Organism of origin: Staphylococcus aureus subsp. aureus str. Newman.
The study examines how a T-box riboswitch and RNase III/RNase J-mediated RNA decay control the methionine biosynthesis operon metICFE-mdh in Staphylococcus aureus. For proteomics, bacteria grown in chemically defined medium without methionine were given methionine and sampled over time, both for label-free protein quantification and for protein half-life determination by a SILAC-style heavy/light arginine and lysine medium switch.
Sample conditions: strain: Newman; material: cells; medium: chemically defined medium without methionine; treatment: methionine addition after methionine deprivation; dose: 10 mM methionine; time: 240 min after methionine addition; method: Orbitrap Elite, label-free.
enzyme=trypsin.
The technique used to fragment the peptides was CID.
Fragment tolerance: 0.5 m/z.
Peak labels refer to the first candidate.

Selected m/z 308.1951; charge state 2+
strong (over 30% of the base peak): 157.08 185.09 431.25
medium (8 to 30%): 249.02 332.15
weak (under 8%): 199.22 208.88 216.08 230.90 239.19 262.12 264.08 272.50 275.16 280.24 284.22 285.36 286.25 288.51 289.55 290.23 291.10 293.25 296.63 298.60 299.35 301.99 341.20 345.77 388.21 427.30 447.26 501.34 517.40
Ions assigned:
332.15  y4
431.25  y5 +V
185.09  b2 +AI
284.22  b3 +V
157.08  a2
299.35  precursor-H2O++
Peptide: AIVGGAK
Confidence: 0.98
Modified residues: none | Elemental formula: C27H50N8O8 | Mass error: +0.8 ppm | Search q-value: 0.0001 | Precursor neutral mass: 614.376 Da